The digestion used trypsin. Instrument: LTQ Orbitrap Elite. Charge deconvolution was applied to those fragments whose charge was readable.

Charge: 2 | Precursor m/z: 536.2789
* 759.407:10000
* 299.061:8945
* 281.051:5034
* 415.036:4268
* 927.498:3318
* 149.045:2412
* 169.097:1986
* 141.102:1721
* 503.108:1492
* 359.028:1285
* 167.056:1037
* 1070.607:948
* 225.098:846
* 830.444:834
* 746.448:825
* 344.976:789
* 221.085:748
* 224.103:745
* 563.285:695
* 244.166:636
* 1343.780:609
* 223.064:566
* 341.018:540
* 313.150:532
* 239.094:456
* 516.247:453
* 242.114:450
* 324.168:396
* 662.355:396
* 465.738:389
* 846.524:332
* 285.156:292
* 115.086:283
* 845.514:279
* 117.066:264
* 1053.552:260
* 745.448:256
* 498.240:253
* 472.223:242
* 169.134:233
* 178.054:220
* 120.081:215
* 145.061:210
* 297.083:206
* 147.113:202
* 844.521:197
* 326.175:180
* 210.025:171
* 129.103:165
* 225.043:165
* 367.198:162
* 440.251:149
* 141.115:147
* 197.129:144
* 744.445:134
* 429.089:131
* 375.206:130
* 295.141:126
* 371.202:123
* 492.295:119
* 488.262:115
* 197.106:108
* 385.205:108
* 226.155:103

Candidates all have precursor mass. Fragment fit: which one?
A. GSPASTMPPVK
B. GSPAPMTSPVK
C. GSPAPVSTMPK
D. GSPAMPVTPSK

Final answer: C, GSPAPVSTMPK. In terms of matched b and y ions, the counts are 7 for A, 8 for B, 11 for C and 7 for D.

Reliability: firm
Peak identities: 117.066 is a2 | 129.103 is y1-H2O | 145.061 is b2 | 147.113 is y1 | 224.103 is b3-H2O | 226.155 is y2-H2O | 242.114 is b3 | 244.166 is y2 | 285.156 is a4 | 295.141 is b4-H2O | 313.150 is b4 | 371.202 is y7-H2O^2 | 375.206 is y3 | 516.247 is PVSTM internal | 563.285 is y5 | 662.355 is y6 | 759.407 is y7 | 830.444 is y8 | 927.498 is y9